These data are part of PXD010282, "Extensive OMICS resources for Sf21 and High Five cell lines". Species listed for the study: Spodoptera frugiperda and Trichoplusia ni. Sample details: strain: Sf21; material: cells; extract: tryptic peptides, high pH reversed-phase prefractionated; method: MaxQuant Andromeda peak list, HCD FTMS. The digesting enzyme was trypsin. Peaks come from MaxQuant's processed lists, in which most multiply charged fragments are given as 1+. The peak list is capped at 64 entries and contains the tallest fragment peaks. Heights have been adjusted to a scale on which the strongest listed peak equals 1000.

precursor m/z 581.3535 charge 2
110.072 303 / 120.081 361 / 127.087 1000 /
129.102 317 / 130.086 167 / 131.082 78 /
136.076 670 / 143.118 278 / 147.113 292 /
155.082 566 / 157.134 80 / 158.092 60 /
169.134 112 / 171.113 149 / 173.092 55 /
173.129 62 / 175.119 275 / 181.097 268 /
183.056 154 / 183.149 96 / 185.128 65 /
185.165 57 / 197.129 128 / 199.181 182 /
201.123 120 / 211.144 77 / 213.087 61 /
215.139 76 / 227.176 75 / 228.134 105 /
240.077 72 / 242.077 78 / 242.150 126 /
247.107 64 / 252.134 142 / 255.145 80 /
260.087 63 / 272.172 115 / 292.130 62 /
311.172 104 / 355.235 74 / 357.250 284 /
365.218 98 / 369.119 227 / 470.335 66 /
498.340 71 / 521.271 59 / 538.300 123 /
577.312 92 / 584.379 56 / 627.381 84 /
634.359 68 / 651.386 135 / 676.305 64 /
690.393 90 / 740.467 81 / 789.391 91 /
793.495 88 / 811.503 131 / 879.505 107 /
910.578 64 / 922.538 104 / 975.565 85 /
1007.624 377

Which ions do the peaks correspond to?
mz,ion
127.087,a2
129.102,y1-18
130.086,y1-17
147.113,y1
155.082,b2
252.134,b3
311.172,internal PVN
357.250,y3
470.335,y4
538.300,internal PVNLN
584.379,y5
651.386,internal PVNLNL
811.503,y7
910.578,y8
1007.624,y9

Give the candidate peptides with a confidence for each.
GPPVNLNLPIK (0.99)